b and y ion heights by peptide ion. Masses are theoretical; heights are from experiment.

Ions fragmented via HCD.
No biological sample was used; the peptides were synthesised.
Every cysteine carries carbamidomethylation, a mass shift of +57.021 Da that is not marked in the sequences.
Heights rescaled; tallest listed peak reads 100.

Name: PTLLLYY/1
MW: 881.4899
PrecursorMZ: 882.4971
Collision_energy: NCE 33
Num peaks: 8
182.081 1 y1+
199.108 24 b2+
312.192 98 b3+
345.145 12 y2+
425.276 100 b4+
458.229 1 y3+
538.360 26 b5+
701.423 7 b6+

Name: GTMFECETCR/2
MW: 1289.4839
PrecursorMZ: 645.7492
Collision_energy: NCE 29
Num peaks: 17
159.076 8 b2+
175.119 7 y1+
290.117 12 b3+
335.150 10 y2+
363.139 4 y5++
427.660 2 y6++
436.197 18 y3+
501.194 12 y7++
565.240 19 y4+
566.228 4 b5+
566.715 8 y8++
725.271 86 y5+
726.259 15 b6+
854.313 100 y6+
855.301 19 b7+
1001.382 85 y7+
1132.422 23 y8+

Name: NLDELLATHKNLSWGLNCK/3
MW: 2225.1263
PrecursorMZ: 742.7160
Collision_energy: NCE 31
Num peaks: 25
147.113 30 y1+
228.134 51 b2+
307.143 26 y2+
343.161 12 b3+
421.186 21 y3+
472.204 16 b4+
534.270 9 y4+
591.292 37 y5+
610.316 5 y10++
678.846 19 y11++
729.370 14 y12++
764.888 35 y13++
777.371 21 y6+
821.430 44 y14++
864.403 28 y7+
877.972 42 y15++
942.493 44 y16++
977.487 12 y8+
1000.007 100 y17++
1007.516 7 b9+
1040.518 7 b18++
1056.549 7 y18++
1091.530 14 y9+
1135.611 5 b10+
1457.732 7 y12+

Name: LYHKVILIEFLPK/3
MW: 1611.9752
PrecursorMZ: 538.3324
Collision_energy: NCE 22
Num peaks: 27
147.113 7 y1+
244.166 22 y2+
277.155 16 b2+
357.250 2 y3+
373.726 16 y6++
377.734 29 b6++
414.214 3 b3+
430.268 11 y7++
434.276 71 b7++
486.810 2 y8++
490.818 39 b8++
504.318 19 y4+
542.309 3 b4+
555.340 12 b9++
600.392 8 y10++
628.874 11 b10++
633.361 56 y5+
641.377 8 b5+
668.921 100 y11++
685.416 14 b11++
746.445 49 y6+
750.453 21 y12++
754.461 16 b6+
859.529 25 y7+
867.545 14 b7+
980.629 2 b8+
1071.681 3 y9+

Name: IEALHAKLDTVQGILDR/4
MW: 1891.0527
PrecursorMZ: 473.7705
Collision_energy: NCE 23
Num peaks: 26
175.119 11 y1+
243.134 16 b2+
258.661 7 y4++
287.171 2 y5++
290.146 16 y2+
314.171 2 b3+
351.201 16 y6++
364.873 2 b10+++
397.896 4 b11+++
403.230 77 y3+
440.582 14 b12+++
459.589 5 b13+++
496.282 7 b9++
516.314 12 y4+
546.806 34 b10++
550.649 9 y15+++
564.314 2 b5+
573.336 100 y5+
593.664 9 y16+++
596.340 30 b11++
635.351 2 b6+
660.370 7 b12++
688.880 32 b13++
701.394 43 y6+
745.422 2 b14++
991.557 2 b9+

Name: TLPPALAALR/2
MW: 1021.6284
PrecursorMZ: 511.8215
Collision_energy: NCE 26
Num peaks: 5
215.139 4 b2+
356.229 5 y7++
404.756 100 y8++
711.451 5 y7+
808.504 11 y8+